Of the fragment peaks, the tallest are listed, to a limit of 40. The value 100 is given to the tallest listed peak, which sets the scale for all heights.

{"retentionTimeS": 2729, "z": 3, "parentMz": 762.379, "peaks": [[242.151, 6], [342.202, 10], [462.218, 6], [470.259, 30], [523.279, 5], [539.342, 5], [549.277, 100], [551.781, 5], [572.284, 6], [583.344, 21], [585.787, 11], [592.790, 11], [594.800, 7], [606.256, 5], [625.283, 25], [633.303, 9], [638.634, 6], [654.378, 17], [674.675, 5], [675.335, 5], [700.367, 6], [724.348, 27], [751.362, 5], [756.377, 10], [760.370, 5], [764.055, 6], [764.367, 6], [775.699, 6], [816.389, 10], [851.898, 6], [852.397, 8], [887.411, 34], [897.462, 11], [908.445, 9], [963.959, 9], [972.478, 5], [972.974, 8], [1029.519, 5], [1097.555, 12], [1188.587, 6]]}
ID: DLLQLADQFGSPLYVYDAEK
Confidence in the match: very strong
Modified residues: none
Neutral mass: 2284.115 Da
Order not fixed by the main ion series: D1-L3, D7-Q8, F9-G10, P12-L13, D17-K20
Annotation: y9++ (549.28); y7 (887.41); b4 (470.26); y6 (724.35); y5 (625.28); b5 (583.34); b6 (654.38); y9 (1097.56); y10++ (592.79); b8 (897.46); y14++ (816.39); b3 (342.20); prec-H2O+++ (756.38); y16++ (908.45); y17-NH3++ (963.96); y17++ iso1 (972.97); y15++ iso1 (852.40); b11 (1188.59); y15++ (851.90); int. LQ (242.15); y4 (462.22); y17++ (972.48); int. PLYVYD (751.36)

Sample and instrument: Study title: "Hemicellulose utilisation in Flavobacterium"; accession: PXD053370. Sample species: Flavobacterium sp. F52. Conditions of this sample: material: whole cells; medium: minimal A medium with glucose. The protein sample was treated with trypsin for digestion. Recorded on Orbitrap Fusion.